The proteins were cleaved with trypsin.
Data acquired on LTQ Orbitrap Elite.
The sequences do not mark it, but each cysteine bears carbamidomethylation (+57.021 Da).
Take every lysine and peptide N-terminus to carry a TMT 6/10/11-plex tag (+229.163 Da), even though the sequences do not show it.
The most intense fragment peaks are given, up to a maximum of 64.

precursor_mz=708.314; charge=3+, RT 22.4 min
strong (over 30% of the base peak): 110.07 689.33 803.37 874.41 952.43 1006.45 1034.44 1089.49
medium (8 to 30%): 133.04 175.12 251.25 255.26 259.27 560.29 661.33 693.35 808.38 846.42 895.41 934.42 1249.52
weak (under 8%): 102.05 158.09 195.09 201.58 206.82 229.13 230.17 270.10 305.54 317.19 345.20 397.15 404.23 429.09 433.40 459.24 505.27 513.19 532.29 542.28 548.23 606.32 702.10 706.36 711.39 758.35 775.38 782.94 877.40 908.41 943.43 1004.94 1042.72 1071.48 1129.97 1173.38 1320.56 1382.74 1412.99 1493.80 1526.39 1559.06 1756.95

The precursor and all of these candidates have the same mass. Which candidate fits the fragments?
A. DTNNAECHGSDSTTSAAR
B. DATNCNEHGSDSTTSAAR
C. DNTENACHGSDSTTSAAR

C (DNTENACHGSDSTTSAAR). Matched b and y fragment ions: 15 for A, 12 for B and 19 for C.

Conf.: almost certain, 99%
Assigned peaks:
102.05	E immonium
110.07	H immonium
133.04	C(cam) immonium
158.09	y1-NH3
175.12	y1
195.09	int HG
229.13	y2-NH3
230.17	tag ion
317.19	y3
345.20	b1
397.15	int HGSD
404.23	y4
459.24	b2
505.27	y5
532.29	a3
542.28	b3-H2O
560.29	b3
606.32	y6
661.33	a4
689.33	b4
693.35	y7
775.38	a5
803.37	b5
808.38	y8
846.42	a6
874.41	b6
877.40	y9-H2O
895.41	y9
934.42	y10-H2O
952.43	y10
1006.45	a7
1034.44	b7
1071.48	y11-H2O
1089.49	y11
1249.52	y12
1320.56	y13